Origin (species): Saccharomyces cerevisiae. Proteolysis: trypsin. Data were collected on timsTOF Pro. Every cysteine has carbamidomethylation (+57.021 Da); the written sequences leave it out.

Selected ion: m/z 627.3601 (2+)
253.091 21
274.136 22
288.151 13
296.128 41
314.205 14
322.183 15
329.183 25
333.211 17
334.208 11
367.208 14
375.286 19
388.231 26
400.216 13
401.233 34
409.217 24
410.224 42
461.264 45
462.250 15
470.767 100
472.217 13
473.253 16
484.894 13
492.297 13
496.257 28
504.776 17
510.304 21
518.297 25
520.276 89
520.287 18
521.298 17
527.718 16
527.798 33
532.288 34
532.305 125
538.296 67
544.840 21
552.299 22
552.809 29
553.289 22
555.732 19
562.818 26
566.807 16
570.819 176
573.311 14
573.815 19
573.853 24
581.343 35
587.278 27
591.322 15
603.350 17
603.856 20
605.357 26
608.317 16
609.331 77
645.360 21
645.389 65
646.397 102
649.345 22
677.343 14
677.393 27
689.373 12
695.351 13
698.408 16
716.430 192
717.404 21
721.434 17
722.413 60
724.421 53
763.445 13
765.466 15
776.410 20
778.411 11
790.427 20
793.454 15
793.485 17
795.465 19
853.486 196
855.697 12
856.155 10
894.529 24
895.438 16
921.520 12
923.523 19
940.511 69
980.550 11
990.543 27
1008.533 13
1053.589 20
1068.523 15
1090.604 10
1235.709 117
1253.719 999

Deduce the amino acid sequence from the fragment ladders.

Precursor: m/z 627.3601; charge: 2+; neutral mass: 1252.706 Da.

From a start of water plus a proton (19.018), the y ions read from the C-terminal end:
y ion 333.211: +314.193 = a gap (could be K + W, in either order)
y ion 461.264: +128.053 = Q
y ion 532.305: +71.041 = A
y ion 645.389: +113.084 = L/I
y ion 716.430: +71.041 = A
y ion 853.486: +137.056 = H
y ion 940.511: +87.025 = S
y ion 1053.589: +113.078 = L/I
Last y ion to MH+: 200.12 = a gap (could be L/I + S, or T + V, in either order)

b ladder from the N-terminus, baseline proton = 1.007:
b ion 314.205: +313.198 = a gap that this step does not resolve
b ion 401.233: +87.028 = S
b ion 538.296: +137.063 = H
b ion 609.331: +71.035 = A
b ion 722.413: +113.082 = L/I
b ion 793.454: +71.041 = A
b ion 921.520: +128.066 = Q
b ion 1008.533: +87.013 = S
What is left from the last b ion to MH+ less water: 227.17 = a gap (could be K + V, in either order)

These singly charged ions give only part of the sequence: [200.12]LSHALAQS[227.17]. Any L could be I.

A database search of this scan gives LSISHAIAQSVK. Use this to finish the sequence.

200.12 = LS (calculated 200.116)
227.17 = VK (calculated 227.163)
Its calculated mass is 1252.714 Da, and the precursor gives 1252.706.

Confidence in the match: firm, 99%
Fragment ions: 333.211 is y3 | 461.264 is y4 | 532.305 is y5 | 645.389 is y6 | 716.430 is y7 | 853.486 is y8 | 940.511 is y9 | 470.767 is y9++ | 1053.589 is y10 | 570.819 is y11++ | 314.205 is b3 | 401.233 is b4 | 538.296 is b5 | 609.331 is b6 | 722.413 is b7 | 793.454 is b8 | 921.520 is b9 | 1008.533 is b10 | 504.776 is b10++ | 698.408 is y7-H2O | 462.250 is y9-NH3++ | 518.297 is y10-H2O++ | 520.287 is b5-H2O | 591.322 is b6-H2O | 388.231 is b8-H2O++ | 990.543 is b10-H2O | 496.257 is b10-NH3++ | 1090.604 is b11-NH3 | 510.304 is a5 | 980.550 is a10 | 1253.719 is parent | 288.151 is internal SIS | 322.183 is internal HAI | 400.216 is internal IAQS | 409.217 is internal ISHA